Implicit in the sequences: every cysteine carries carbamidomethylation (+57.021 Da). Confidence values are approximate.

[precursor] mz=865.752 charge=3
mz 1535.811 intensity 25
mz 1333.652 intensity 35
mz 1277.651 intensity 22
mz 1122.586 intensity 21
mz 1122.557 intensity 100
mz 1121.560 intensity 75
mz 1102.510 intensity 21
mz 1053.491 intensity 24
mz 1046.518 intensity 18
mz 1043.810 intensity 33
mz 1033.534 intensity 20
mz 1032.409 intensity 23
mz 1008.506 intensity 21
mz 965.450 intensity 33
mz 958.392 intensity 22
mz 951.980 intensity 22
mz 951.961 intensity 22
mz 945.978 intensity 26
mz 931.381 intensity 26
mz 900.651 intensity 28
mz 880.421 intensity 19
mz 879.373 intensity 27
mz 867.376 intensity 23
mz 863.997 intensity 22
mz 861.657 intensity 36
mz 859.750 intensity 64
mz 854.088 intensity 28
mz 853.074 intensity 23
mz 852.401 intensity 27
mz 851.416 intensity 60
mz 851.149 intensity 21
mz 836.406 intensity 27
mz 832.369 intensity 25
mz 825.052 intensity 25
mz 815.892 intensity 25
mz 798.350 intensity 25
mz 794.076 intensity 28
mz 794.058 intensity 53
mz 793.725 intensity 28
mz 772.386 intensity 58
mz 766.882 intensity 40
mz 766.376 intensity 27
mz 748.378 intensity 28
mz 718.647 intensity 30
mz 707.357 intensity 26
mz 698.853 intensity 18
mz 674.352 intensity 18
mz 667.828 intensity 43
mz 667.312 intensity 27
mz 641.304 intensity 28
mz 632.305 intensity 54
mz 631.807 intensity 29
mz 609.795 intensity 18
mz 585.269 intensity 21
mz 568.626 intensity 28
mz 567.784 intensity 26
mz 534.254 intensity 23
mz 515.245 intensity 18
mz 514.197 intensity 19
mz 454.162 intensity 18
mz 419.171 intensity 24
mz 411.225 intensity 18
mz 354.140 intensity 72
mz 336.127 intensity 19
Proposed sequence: TDHPEIGEGKPTPALSEEASSSSIR
Assignment confidence: 0.90
Mods: none; Elemental formula: C108H175N31O43; Share of listed intensity explained: 38%; Bonds covered: 11 of 24; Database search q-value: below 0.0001; Organism: Homo sapiens
Peaks accounted for: 707.36 (y7) | 836.41 (y8) | 965.45 (y9) | 1333.65 (y13) | 766.38 (y15(2+)) | 951.98 (y19(2+)) | 1008.51 (y20(2+)) | 1121.56 (y22(2+)) | 793.73 (y23(3+)) | 354.14 (b3) | 879.37 (b8) | 631.81 (b12(2+)) | 772.39 (b15(2+)) | 815.89 (b16(2+)) | 880.42 (b17(2+)) | 609.80 (y12-H2O(2+)) | 336.13 (b3-H2O) | 1102.51 (b22-NH3(2+)) | 859.75 (p-H2O(3+)) | 766.88 (y15(2+) M+1) | 794.06 (y23(3+) M+1)

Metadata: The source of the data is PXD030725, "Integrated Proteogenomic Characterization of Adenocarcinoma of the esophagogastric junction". The sample derives from Homo sapiens. The peptides result from digestion with trypsin. Source instrument: autoflex.